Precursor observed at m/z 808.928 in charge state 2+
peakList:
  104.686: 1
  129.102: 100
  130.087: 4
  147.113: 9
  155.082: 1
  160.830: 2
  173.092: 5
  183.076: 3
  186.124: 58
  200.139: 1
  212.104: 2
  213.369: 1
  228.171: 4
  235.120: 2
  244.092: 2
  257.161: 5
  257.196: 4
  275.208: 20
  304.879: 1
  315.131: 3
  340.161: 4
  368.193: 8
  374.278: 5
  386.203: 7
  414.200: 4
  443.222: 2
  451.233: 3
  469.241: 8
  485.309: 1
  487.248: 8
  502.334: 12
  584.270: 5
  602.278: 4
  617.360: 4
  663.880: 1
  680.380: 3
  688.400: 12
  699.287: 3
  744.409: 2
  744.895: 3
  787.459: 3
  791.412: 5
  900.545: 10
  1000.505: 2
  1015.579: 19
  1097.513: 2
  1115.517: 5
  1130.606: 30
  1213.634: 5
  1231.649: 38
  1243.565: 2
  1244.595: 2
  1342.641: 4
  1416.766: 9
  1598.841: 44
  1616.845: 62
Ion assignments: y1 at 147.11, y2 at 275.21, y3 at 374.28, y4 at 502.33, y5 at 617.36, y6 at 688.40, y7 at 787.46, y8 at 900.55, y9 at 1015.58, y10 at 1130.61, y11 at 1231.65, y12(2+) at 680.38, y13 at 1416.77, y14(2+) at 744.41, b4 at 386.20, b5 at 487.25, b6 at 602.28, b10 at 1000.51, b11 at 1115.52, b12 at 1243.57, b13 at 1342.64, y1-18 at 129.10, y1-17 at 130.09, y2-18 at 257.20, y4-17 at 485.31, y11-18 at 1213.63, b2-18 at 183.08, b4-18 at 368.19, b5-18 at 469.24, b6-18 at 584.27, b7-18 at 699.29, b11-18 at 1097.51, a2 at 173.09, p at 1616.85, internal GK at 186.12, internal VK at 228.17, internal DQ at 244.09, internal AGK at 257.16, internal ADQ at 315.13, internal VADQ at 414.20
Proposed peptides: {"EAGKTN(deam)DLVADQVKK": 0.99}
PTMs: deamidation on N6
Calculated mass: 1615.8417 Da
Share of listed intensity explained: 87%
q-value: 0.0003
From protein: Triosephosphate isomerase (tpiA, P27876)
Residues: 135-149

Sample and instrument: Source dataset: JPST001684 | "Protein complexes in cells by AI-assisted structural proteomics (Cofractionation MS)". Derived from Bacillus subtilis subsp. subtilis str. 168. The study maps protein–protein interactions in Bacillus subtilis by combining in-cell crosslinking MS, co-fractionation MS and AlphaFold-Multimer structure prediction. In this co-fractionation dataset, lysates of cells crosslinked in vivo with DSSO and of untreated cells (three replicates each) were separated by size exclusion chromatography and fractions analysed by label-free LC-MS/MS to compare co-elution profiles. Recorded for this sample: strain: 168. Proteins were cut into peptides with trypsin. Which instrument? Q Exactive.